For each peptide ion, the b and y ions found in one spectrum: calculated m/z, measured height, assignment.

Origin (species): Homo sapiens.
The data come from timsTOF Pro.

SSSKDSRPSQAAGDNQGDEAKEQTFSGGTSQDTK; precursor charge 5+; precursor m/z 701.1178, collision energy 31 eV
1007.453  100 y19^2+
793.369  84 y8
736.347  56 y7
578.278  85 y5
248.160  97 y2

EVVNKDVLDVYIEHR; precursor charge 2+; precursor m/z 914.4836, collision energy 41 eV
1500.781  15 y12
1387.747  17 b12
1258.643  77 y10
1143.616  43 y9
1111.599  24 b10
1044.547  52 y8
1012.531  43 b9
931.463  61 y7
897.504  47 b8
816.436  73 y6
784.420  56 b7
717.368  75 y5
685.352  100 b6
570.325  26 b5
554.305  63 y4
442.230  60 b4
441.220  69 y3
328.187  77 b3
312.178  88 y2

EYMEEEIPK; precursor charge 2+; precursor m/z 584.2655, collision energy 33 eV
875.418  58 y7
744.377  44 y6
682.239  44 b5
615.335  47 y5
486.292  69 y4
424.154  30 b3
357.250  36 y3
293.113  49 b2
244.166  100 y2

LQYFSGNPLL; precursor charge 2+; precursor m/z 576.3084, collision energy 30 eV
810.378  45 b7
696.335  59 b6
639.314  29 b5
600.335  45 y6
552.282  52 b4
405.213  66 b3
342.239  100 y3
242.150  39 b2

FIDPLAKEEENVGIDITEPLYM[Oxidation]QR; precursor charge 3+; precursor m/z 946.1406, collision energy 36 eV
1394.698  26 y11
1288.631  31 y22^2+
1286.626  33 b11
1281.614  6 y10
1267.622  47 b22^2+
1182.591  27 y20^2+
1166.587  51 y9
1056.031  13 b19^2+
1053.503  51 y8
1026.483  43 y17^2+
1007.504  32 b18^2+
952.456  71 y7
942.983  43 b17^2+
897.441  36 y15^2+
892.459  14 b16^2+
835.917  43 b15^2+
823.413  100 y6
778.404  36 b14^2+
726.364  46 y12^2+
721.862  73 b13^2+
697.853  71 y11^2+
693.351  89 b12^2+
643.817  48 b11^2+
641.311  79 y10^2+
613.276  62 y4
586.324  38 b5
473.239  62 b4
450.213  52 y3
412.210  83 y6^2+
376.187  57 b3

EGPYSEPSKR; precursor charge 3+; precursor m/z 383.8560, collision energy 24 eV
866.437  27 y7
703.373  43 y6
616.341  63 y5
487.299  100 y4
482.248  94 y8^2+
433.722  73 y7^2+
390.246  50 y3

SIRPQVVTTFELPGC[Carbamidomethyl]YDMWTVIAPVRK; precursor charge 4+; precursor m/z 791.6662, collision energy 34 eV
1315.719  100 y11
1192.593  45 y20^2+
982.568  7 b9
953.489  45 y16^2+
896.947  100 y15^2+
883.572  46 y8
782.525  43 y7
780.473  46 b7
683.456  55 y6
681.404  42 b6
570.372  66 y5
499.335  76 y4
442.290  75 y8^2+